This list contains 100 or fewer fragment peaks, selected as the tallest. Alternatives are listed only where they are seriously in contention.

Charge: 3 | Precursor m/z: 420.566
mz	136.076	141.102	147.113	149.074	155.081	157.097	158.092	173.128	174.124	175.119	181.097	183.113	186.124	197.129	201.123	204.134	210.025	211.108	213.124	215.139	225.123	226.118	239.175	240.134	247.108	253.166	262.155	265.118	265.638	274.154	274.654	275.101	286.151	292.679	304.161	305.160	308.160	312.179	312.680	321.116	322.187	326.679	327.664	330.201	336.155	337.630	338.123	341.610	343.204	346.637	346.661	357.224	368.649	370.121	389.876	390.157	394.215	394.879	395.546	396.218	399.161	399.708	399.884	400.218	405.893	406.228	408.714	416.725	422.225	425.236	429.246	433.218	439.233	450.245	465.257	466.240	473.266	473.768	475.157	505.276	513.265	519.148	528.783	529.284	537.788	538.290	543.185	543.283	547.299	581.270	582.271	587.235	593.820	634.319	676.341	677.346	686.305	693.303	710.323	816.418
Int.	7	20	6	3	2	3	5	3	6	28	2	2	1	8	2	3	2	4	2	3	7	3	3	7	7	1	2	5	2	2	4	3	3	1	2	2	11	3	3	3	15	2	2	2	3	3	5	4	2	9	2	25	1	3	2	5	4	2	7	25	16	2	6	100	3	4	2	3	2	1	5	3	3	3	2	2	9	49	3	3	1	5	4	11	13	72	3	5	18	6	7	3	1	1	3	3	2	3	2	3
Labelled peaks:
m/z 175.119: y_1 +R
m/z 322.187: y_2 +F
m/z 450.245: y_3 +Q
m/z 547.299: y_4 +P
m/z 274.154: y_4(2+)
m/z 676.341: y_5 +E
m/z 416.725: y_6(2+) +R
m/z 473.266: y_7(2+) +L
m/z 537.788: y_8(2+) +E
m/z 292.679: b_4(2+)
m/z 158.092: y_1-NH3
m/z 305.160: y_2-NH3
m/z 433.218: y_3-NH3
m/z 265.638: y_4-NH3(2+)
m/z 528.783: y_8-H2O(2+)
Top candidate: K(cam)ELREPQFR, probability 85%; else (cam)-KELREPQFR, probability 5%
The fragments leave the site open.
Modified residues: carbamidomethylation on K1 | Formula: C55H90N18O16 | Calculated mass: 1258.6782 Da

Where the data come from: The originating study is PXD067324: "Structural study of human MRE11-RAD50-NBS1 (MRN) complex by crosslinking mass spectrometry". organism=Homo sapiens. Sample conditions: material: purified recombinant MRN complex with ATM and DNA; strain: Expi293F (expression host); treatment: BS3 crosslinking with 80 bp dsDNA, ATP and ATM; extract: in-gel trypsin digest. The digesting enzyme was trypsin. MS instrument: Orbitrap Exploris 480. Peaks come from MaxQuant's processed lists, in which most multiply charged fragments are given as 1+.